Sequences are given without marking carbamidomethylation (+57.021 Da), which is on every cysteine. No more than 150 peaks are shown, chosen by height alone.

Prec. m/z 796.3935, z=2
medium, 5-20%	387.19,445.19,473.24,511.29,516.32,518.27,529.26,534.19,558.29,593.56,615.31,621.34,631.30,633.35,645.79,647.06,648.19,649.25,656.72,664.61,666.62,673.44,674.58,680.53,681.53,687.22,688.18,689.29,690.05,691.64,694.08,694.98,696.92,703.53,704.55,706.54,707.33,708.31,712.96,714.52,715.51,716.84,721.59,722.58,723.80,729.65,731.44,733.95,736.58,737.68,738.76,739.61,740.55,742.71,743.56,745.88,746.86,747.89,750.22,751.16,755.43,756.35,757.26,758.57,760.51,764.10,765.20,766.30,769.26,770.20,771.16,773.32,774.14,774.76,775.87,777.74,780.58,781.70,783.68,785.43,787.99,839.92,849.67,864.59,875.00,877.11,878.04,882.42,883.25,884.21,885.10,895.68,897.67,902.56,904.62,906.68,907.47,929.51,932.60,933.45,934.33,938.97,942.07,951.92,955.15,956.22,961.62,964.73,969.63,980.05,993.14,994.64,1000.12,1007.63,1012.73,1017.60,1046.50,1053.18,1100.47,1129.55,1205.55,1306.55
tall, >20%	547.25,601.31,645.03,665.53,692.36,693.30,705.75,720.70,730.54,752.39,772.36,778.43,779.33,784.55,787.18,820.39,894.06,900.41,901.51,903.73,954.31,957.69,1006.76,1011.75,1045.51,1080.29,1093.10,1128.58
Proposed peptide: SVVTCPQQPSLGGVY
Confidence in the match: moderate
Identified fragments:
692.36  y7
900.41  b8
1045.51  y10
787.18  precursor-H2O²⁺
547.25  b5
820.39  y8
772.36  b7
901.51  b8 isotope
693.30  y7 isotope
882.42  b8-H2O
1046.50  y10 isotope
529.26  b5-H2O
1306.55  y12
1205.55  y11
883.25  b8-H2O isotope
387.19  b4
773.32  b7 isotope

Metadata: The sample under study is from Homo sapiens. The digest was prepared with chymotrypsin. Fragmentation: CID. Fragment masses are of low resolution, good to about 0.5 m/z.